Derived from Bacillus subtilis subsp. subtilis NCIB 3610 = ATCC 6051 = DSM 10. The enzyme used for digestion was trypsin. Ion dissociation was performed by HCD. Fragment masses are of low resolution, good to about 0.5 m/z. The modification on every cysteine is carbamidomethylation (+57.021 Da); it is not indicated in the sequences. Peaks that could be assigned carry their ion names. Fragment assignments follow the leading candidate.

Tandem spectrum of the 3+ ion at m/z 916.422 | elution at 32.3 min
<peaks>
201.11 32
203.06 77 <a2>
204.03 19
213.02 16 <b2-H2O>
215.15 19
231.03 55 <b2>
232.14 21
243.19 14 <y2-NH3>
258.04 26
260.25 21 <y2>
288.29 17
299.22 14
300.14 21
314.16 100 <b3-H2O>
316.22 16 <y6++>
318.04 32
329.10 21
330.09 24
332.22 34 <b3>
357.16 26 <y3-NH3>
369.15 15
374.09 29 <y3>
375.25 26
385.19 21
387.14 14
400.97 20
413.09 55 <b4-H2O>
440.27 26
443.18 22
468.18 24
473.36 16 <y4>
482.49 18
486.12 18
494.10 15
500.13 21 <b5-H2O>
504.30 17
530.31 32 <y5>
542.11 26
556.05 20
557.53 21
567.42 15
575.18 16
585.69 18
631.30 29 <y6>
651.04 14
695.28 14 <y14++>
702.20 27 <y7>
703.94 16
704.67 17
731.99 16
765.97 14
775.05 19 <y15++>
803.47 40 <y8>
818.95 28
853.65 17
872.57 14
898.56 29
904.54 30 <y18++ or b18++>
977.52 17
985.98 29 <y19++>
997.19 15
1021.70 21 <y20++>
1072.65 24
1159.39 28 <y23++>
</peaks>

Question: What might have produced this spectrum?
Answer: VMTVSSTAYTASCSGCSGHTATGVNLK (very strong, 99%)

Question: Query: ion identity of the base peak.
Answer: The peak at m/z 314.16 belongs to b3-H2O, i.e. the first 3 residues (VMT), charge 1+ after loss of water.

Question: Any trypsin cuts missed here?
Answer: No missed sites.